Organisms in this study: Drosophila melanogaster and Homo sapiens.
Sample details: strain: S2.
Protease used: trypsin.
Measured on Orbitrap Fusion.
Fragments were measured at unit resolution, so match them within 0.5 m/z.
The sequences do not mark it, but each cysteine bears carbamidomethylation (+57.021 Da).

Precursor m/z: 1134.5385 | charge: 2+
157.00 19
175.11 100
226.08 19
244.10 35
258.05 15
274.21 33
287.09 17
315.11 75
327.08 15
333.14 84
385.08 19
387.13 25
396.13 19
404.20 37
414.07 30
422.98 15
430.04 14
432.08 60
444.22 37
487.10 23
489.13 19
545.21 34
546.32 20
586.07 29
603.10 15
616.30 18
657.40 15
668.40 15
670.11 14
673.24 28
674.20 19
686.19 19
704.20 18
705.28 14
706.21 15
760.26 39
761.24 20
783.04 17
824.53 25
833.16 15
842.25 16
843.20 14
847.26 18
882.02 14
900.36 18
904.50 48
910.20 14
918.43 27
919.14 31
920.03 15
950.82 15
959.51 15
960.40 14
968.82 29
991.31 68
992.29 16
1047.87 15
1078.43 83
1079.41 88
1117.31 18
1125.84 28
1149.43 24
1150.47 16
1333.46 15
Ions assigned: 175.11 y1 +R | 274.21 y2 +V | 387.13 y3 +L | 444.22 y4 +G | 545.21 y5 +T | 616.30 y6 +A | 673.24 y7 +G | 760.26 y8 +S | 847.26 y9 +S | 904.50 y10 +G | 991.31 y11 +S | 1078.43 y12 +S | 1149.43 y13 +A | 1333.46 y15 +PS | 783.04 y18 2+ +SSG | 919.14 y21 2+ +GNT | 333.14 b4 | 432.08 b5 +V | 489.13 b6 +G | 603.10 b7 +N | 704.20 b8 +T | 315.11 b4-H2O | 414.07 b5-H2O | 586.07 b7-NH3 | 686.19 b8-H2O | 157.00 y1-H2O or b2-H2O | 761.24 y8 13C | 992.29 y11 13C | 1150.47 y13 13C
Proposed sequence: SSSAVGNTSSGPSASSGSSGATGLVR (near certain, 99%)
Modifications: none | Elemental formula: C88H150N30O40 | Theoretical neutral mass: 2267.0626 Da | Matched intensity: 59% | Backbone bonds with an ion: 19 of 25 | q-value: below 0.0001 | Residues whose order the peaks leave open: S1-A4, S9-G11, P12-S13